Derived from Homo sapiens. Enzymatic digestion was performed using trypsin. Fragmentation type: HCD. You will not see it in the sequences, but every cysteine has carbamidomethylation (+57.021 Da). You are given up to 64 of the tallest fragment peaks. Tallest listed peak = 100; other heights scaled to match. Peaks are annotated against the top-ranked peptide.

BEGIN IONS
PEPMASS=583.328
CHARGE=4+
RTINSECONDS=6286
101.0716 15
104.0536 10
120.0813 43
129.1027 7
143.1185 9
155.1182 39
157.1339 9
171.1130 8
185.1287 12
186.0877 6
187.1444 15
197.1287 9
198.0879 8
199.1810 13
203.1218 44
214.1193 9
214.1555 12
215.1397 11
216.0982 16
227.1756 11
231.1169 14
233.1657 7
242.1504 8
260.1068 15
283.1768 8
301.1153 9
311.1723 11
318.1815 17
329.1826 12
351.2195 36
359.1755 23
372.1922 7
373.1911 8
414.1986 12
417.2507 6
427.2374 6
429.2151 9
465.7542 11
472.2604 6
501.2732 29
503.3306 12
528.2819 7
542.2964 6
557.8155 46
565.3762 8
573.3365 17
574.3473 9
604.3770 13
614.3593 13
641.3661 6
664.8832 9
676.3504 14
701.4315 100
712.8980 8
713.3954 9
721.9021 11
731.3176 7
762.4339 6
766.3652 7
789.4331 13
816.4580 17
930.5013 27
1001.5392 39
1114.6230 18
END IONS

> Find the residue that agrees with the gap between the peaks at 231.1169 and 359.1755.
The match is glutamine (Q): gap 128.0586, residue mass 128.0586.

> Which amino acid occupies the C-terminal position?
K, lysine.

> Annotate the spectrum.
[(503.3306, "y4"), (604.3770, "y5"), (701.4315, "y6"), (351.2195, "y6^2+"), (816.4580, "y7"), (930.5013, "y8"), (465.7542, "y8^2+"), (1001.5392, "y9"), (501.2732, "y9^2+"), (1114.6230, "y10"), (557.8155, "y10^2+"), (614.3593, "y11^2+"), (664.8832, "y12^2+"), (721.9021, "y13^2+"), (231.1169, "b2"), (359.1755, "b3"), (472.2604, "b4"), (676.3504, "b6"), (789.4331, "b7"), (129.1027, "y1-H2O"), (712.8980, "y13-H2O^2+"), (713.3954, "y13-NH3^2+"), (762.4339, "y14-H2O^2+"), (203.1218, "a2"), (143.1185, "GL-CO internal"), (157.1339, "LA-CO internal"), (171.1130, "GL internal"), (185.1287, "LA internal"), (186.0877, "AN internal"), (187.1444, "TL-CO internal"), (197.1287, "TL-H2O internal"), (198.0879, "NT-H2O internal"), (199.1810, "LL-CO internal"), (214.1193, "VN internal"), (214.1555, "QL-CO internal"), (215.1397, "TL internal"), (216.0982, "NT internal"), (227.1756, "LL internal"), (242.1504, "QL internal"), (260.1068, "MQ internal"), (301.1153, "AND internal"), (311.1723, "NTL-H2O internal"), (318.1815, "LFG internal"), (329.1826, "NTL internal"), (373.1911, "MQL internal"), (414.1986, "LAND internal"), (417.2507, "FGLV internal"), (101.0716, "immonium Q"), (104.0536, "immonium M"), (120.0813, "immonium F")]

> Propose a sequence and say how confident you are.
VMQLFGLVNTLLANDPTSLRK
ID confidence: 99%

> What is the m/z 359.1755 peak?
The peak at m/z 359.1755 belongs to b3, i.e. the first 3 residues (VMQ), charge 1+.

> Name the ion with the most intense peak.
m/z 701.4315 is due to y6, that is, the last 6 residues (PTSLRK), charge 1+.

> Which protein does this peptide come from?
Serine/threonine-protein kinase mTOR (MTOR, P42345), residues 2198 to 2218.

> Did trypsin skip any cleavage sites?
It contains 1, located after R20.